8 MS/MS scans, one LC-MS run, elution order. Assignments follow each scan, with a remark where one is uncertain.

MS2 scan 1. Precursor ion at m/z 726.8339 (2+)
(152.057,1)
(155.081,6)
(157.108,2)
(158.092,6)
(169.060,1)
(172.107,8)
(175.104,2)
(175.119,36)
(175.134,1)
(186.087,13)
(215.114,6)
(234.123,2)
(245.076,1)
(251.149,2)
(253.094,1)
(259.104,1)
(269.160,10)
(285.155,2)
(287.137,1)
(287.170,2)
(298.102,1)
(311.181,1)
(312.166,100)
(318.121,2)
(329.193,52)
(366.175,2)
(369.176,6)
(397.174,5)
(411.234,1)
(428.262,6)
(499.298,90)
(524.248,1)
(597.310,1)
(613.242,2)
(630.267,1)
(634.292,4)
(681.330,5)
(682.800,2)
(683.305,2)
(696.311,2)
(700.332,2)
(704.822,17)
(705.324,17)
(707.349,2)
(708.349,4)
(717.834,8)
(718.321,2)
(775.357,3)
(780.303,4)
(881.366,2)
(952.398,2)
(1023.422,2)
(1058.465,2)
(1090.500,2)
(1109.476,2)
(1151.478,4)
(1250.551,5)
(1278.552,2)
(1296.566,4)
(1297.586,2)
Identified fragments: none
What it could be: unknown

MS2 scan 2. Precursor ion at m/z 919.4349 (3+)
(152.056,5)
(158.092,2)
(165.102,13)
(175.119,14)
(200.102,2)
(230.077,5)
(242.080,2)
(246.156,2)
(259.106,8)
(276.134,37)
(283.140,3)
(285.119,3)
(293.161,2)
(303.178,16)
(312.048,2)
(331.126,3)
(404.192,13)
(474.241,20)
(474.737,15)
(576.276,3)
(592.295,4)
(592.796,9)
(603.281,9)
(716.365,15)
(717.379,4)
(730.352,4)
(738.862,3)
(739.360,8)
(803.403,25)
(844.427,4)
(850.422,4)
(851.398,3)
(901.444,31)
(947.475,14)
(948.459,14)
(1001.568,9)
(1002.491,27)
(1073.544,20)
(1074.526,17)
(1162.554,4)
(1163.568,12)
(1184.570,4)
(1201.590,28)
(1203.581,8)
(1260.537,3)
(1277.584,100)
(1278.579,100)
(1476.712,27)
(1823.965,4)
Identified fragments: none
What it could be: unidentified

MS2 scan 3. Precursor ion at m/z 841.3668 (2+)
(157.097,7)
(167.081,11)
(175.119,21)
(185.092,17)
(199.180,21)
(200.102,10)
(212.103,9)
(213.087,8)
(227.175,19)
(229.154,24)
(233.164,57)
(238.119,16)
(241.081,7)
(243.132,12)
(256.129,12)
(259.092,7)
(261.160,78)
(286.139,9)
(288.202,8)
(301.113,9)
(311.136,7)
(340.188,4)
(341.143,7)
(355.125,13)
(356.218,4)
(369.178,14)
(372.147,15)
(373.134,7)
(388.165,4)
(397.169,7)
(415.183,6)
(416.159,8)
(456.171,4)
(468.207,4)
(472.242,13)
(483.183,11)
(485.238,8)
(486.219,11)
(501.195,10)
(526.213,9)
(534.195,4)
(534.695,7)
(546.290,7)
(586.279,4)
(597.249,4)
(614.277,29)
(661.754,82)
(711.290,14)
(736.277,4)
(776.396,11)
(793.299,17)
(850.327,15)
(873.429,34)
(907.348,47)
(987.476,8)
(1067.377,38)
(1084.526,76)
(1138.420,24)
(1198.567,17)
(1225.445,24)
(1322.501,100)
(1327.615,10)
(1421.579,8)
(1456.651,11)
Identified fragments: none
What it could be: unidentified

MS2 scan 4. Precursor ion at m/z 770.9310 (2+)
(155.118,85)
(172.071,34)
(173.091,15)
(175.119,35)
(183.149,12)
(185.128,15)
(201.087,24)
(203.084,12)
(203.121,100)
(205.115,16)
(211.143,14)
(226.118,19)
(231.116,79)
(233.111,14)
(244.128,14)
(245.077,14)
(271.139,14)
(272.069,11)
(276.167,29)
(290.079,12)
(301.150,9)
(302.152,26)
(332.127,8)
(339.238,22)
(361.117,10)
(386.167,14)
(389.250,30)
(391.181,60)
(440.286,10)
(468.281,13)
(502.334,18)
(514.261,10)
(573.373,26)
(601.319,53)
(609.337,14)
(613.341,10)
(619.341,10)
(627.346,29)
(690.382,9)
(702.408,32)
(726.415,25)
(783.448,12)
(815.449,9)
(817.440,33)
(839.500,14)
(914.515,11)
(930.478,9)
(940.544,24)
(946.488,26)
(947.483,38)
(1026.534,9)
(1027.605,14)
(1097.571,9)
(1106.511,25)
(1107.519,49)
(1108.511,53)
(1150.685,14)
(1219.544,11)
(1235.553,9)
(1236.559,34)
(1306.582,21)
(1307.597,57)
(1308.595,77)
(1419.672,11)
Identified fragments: none
What it could be: unknown

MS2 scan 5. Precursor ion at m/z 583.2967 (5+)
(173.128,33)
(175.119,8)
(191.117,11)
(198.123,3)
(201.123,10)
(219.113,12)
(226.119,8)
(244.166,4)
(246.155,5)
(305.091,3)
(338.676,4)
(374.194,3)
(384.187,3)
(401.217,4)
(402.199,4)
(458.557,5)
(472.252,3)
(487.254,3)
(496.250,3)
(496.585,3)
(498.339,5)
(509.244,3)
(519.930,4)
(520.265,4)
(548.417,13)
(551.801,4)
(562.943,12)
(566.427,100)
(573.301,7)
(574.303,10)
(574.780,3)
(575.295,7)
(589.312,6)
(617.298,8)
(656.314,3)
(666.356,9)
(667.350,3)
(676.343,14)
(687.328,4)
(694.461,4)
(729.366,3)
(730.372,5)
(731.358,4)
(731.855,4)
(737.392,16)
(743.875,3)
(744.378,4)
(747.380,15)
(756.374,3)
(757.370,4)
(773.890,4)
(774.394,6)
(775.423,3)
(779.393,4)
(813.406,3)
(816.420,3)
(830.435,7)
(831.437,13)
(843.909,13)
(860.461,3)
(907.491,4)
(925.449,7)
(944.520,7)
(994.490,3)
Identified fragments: none
What it could be: no peptide assigned

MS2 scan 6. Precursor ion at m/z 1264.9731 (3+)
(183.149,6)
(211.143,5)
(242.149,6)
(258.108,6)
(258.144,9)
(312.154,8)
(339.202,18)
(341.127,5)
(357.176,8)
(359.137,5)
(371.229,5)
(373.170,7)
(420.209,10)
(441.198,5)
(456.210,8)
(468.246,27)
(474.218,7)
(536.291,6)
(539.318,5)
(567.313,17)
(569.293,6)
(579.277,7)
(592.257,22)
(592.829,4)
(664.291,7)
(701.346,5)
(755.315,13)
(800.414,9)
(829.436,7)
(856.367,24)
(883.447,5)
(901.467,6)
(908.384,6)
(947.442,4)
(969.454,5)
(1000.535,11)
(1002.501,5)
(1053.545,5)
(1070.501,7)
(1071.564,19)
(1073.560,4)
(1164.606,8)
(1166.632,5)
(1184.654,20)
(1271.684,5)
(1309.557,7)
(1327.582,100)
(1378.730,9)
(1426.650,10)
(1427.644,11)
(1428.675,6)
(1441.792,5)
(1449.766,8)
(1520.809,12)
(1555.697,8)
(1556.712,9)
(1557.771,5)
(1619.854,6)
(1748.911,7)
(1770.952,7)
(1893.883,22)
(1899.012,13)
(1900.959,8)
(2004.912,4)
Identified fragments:
y4	420.209
y6	592.257
y7	755.315
y8	856.367
y9	969.454
y10	1070.501
y12	1327.582
y12 2+	664.291
y13	1426.650
y14	1555.697
y17	1893.883
y17 2+	947.442
b3	258.144
b4	371.229
b8	800.414
b9	901.467
b10	1000.535
b11	1071.564
b11 2+	536.291
b12	1184.654
b12 2+	592.829
b13	1271.684
b15	1441.792
b17 2+	829.436
b18	1770.952
b19	1899.012
y12-H2O	1309.557
y18-NH3	2004.912
b6-NH3	539.318
b9-H2O	883.447
b11-H2O	1053.545
b12-H2O	1166.632
int. PL-CO	183.149
int. PL	211.143
int. IQ	242.149
int. QE	258.108
int. IQP	339.202
int. PC(cam)T-H2O	341.127
int. QEV	357.176
int. PC(cam)T	359.137
int. SGLD	373.170
int. PLQE	468.246
int. PLQEV	567.313
y13 13C	1427.644
y14 13C	1556.712
What it could be:
1. SLGLKGDETVAISGLDTIQPLQEVPC(cam)TITYGDGSEK as its M+1 isotope - fairly confident, 90%
Modified residues: carbamidomethylation on C26; Elemental formula: C163H267N41O60S; Theoretical neutral mass: 3790.8823 Da; Bond coverage: 21 of 35

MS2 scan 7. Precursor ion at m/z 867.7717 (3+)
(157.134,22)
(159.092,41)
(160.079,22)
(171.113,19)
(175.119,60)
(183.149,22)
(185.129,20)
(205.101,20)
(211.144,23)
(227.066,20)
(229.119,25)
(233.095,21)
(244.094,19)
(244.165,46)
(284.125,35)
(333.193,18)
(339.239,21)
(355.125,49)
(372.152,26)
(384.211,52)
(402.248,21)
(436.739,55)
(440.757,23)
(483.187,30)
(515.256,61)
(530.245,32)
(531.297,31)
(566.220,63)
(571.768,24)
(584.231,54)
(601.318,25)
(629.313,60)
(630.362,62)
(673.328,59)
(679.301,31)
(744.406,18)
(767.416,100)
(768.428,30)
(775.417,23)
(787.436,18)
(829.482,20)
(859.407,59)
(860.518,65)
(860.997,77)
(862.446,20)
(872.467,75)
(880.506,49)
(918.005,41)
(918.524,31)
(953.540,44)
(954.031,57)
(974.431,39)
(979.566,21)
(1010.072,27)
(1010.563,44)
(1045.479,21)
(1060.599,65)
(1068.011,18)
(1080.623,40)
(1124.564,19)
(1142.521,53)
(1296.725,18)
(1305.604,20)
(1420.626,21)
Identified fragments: none
What it could be: no confident match

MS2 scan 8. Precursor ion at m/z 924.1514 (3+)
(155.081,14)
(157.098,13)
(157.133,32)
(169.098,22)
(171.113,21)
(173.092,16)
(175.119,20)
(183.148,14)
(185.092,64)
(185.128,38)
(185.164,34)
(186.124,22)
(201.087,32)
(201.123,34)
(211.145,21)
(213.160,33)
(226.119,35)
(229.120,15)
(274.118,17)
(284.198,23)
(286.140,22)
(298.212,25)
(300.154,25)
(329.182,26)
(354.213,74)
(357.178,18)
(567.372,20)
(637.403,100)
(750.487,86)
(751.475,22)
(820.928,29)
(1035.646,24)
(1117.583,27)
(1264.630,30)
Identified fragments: none
What it could be: no peptide assigned

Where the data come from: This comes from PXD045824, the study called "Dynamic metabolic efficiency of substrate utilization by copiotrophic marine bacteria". Species listed for the study: Alteromonas macleodii and Ruegeria pomeroyi DSS-3. Sample details: strain: DSS-3; material: cells; medium: acetate. Enzymatic digestion was performed using trypsin. Acquired on Orbitrap Fusion.